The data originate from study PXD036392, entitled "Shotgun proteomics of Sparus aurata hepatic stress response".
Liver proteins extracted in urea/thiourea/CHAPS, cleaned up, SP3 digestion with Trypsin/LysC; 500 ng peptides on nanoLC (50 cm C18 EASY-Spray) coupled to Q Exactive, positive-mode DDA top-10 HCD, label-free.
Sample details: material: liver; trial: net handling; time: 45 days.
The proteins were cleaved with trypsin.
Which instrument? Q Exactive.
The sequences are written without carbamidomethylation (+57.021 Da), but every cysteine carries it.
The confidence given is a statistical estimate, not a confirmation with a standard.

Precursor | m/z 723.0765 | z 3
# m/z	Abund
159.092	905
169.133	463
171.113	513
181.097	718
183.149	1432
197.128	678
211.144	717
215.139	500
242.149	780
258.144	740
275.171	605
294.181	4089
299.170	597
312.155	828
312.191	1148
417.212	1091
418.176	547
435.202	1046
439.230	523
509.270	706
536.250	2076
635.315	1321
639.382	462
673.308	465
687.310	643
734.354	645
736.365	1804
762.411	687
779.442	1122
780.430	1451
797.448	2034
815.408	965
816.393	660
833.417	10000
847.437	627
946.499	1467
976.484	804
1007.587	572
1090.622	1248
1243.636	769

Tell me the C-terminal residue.
K, lysine.

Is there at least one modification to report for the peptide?
No, there is none to report.

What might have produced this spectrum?
#1 LQGLNLSAPLTILPTVTCQK	99%

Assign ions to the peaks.
ion	m/z
int GL	171.113
int PL-CO	183.149
int LT-H2O	197.128
int PL	211.144
int LT	215.139
b2	242.149
y2-NH3	258.144
y2	275.171
int PLT-H2O	294.181
b3	299.170
int PLT	312.191
y7²⁺	417.212
y3-NH3	418.176
y3	435.202
b5-NH3	509.270
y4	536.250
y5	635.315
b6	639.382
int PTVTCQ	687.310
y6	736.365
b8-H2O	779.442
b8-NH3	780.430
b8	797.448
y7-H2O	815.408
y7-NH3	816.393
y7	833.417
y8	946.499
b10	1007.587
b11-H2O	1090.622

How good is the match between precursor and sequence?
Since the calculated m/z is 723.0767, the error works out to -0.3 ppm.

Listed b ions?
b2, b3, b6, b8 and b10.